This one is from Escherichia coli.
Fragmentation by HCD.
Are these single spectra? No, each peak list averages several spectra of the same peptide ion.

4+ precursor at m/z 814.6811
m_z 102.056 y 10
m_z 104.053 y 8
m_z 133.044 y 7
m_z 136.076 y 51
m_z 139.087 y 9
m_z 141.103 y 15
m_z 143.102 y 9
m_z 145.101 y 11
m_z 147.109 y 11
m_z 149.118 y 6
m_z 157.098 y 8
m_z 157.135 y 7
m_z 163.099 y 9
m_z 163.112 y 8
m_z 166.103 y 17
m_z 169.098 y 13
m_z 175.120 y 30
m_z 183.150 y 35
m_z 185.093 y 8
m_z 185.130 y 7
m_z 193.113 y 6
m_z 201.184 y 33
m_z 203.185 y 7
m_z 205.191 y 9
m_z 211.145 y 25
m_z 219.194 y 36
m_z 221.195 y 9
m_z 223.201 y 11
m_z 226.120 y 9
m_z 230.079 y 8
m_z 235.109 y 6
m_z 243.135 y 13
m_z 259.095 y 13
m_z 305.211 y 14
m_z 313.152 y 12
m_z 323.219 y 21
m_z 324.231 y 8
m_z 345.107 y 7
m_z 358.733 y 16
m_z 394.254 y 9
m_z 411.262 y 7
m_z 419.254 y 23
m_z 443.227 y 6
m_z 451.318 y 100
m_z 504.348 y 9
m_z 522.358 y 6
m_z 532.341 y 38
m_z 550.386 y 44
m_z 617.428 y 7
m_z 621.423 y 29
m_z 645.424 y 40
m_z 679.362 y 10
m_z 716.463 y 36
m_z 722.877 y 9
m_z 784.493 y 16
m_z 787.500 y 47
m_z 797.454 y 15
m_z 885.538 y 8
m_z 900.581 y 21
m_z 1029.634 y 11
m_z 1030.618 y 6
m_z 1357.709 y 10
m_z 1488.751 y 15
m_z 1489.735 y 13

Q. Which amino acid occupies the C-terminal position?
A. Lysine (K).

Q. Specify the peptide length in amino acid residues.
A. 25 residues in total.

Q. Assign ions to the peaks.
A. 451.318 [y1], 136.076 [immonium Y], 787.500 [b5], 550.386 [y2], 645.424 [b3], 532.341 [b2], 716.463 [b4], 183.150 [int(PI-CO)], 621.423 [y3], 211.145 [int(PI)], 419.254 [b1], 900.581 [b6], 784.493 [y4], 1488.751 [b11], 141.103 [int(PA-CO)], 305.211 [whole tag], 243.135 [int(LE)], 169.098 [int(PA)], 1489.735 [b11 iso1], 313.152 [int(SPAG)], 1029.634 [b7], 1357.709 [y10], 102.056 [immonium E], 679.362 [y10 2+], 722.877 [y11 2+], 226.120 [int(PAG)], 504.348 [a2], 885.538 [y5], 230.079 [int(DN)], 185.093 [int(SP)], 324.231 [int(PII)], 157.098 [int(SP-CO)], 345.107 [int(DND)], 617.428 [a3], 411.262 [int(PIIS)], 185.130 [int(IA)], 133.044 [immonium C(cam)], 157.135 [int(IA-CO)], 235.109 [int(YA)]

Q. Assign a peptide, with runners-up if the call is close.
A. (+304.21)-NLIAALEDNDDPIISPAGSC(+57.02)TYAVK(+304.21)
Confidence: 0.99

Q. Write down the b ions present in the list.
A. b1, b2, b3, b4, b5, b6, b7 and b11.

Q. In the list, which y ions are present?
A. y1, y2, y3, y4, y5, y10 and y11.

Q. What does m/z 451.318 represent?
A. The ion y1 gives the peak at m/z 451.318; it corresponds to the last residue (K), charge 1+.

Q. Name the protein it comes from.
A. Uncharacterized protein YkgE (ykgE, P77252), residues 61 to 85.